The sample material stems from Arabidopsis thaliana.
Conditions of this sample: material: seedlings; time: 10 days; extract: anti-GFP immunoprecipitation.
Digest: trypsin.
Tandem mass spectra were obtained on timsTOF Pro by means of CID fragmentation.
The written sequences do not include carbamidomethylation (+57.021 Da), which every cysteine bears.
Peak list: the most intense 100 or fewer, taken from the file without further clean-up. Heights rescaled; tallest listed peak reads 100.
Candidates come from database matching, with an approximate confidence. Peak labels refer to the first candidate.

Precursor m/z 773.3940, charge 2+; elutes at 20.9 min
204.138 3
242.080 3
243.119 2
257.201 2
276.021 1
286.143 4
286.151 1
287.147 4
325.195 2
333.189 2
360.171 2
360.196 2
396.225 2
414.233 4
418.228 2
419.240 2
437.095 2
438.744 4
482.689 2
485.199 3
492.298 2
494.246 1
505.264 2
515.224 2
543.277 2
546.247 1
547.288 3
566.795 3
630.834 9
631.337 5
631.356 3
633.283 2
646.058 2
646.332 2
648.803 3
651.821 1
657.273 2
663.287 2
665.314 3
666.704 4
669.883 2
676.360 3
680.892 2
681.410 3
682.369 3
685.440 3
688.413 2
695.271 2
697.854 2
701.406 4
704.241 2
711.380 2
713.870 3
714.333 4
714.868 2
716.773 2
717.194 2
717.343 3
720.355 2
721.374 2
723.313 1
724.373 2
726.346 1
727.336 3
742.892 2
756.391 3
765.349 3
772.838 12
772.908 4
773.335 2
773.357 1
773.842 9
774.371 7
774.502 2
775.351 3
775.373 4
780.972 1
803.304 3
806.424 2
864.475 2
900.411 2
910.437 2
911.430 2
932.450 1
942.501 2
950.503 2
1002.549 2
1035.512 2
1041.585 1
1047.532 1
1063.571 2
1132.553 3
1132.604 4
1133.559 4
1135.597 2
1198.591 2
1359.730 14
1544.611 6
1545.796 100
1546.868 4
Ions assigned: 204.138 y2 | 418.228 y4 | 505.264 y5 | 1035.512 y11 | 1132.553 y12 | 630.834 y13^2 | 1359.730 y14 | 286.143 b3 | 414.233 b4 | 396.225 b4-H2O | 910.437 b10-H2O | 911.430 b10-NH3 | 1545.796 parent | 631.337 y13^2 M+1 | 1133.559 y12 M+1
Top candidate: ADVKPSGDSALSVDGK
Probability correct: 35%
Alternative assignments: another sequence or form, 65%
Neutral mass: 1544.773 Da